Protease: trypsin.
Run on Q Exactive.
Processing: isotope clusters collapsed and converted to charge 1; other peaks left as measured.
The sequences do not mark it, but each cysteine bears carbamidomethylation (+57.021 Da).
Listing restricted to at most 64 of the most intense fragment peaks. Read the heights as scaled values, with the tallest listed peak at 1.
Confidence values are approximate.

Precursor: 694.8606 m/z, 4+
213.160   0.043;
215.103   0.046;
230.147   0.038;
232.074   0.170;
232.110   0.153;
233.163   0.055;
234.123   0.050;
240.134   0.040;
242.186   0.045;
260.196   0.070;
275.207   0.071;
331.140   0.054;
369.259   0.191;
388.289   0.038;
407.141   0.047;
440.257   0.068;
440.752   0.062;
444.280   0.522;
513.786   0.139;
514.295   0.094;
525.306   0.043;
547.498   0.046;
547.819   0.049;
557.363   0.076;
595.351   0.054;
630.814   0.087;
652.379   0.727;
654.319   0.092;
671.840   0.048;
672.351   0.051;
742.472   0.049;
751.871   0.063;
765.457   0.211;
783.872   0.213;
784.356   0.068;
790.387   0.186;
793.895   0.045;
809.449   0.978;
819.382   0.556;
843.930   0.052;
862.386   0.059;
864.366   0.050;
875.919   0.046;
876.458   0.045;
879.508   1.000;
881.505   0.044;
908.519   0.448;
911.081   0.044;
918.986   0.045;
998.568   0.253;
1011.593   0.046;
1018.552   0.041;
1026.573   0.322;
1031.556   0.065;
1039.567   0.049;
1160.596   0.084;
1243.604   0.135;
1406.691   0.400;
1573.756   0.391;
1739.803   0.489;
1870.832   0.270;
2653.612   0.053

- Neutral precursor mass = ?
  Evaluating 4 × (m/z − 1.00728) gives 2775.413 Da.

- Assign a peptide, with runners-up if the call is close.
  LVRPADINFLACVM(ox)ECEGKLPSLK
Match confidence: very high, 99%

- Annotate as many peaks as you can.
  - b2, 213.16
- AC internal, 232.07
- y2-H2O, 242.19
- y2, 260.20
- ACV internal, 331.14
- b3, 369.26
- CVM(ox) internal, 407.14
- b8(2+), 440.26
- y4, 444.28
- b9(2+), 513.79
- y5, 557.36
- b6, 652.38
- y11(2+), 654.32
- y7, 742.47
- y13-CH4SO(2+), 751.87
- b7, 765.46
- y13(2+), 783.87
- y14(2+), 819.38
- y15-CH4SO(2+), 843.93
- y15(2+), 875.92
- b8, 879.51
- b9, 1026.57
- y9, 1031.56
- y10, 1160.60
- y12, 1406.69

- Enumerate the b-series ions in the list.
  b2, b3, b6, b7, b8 and b9.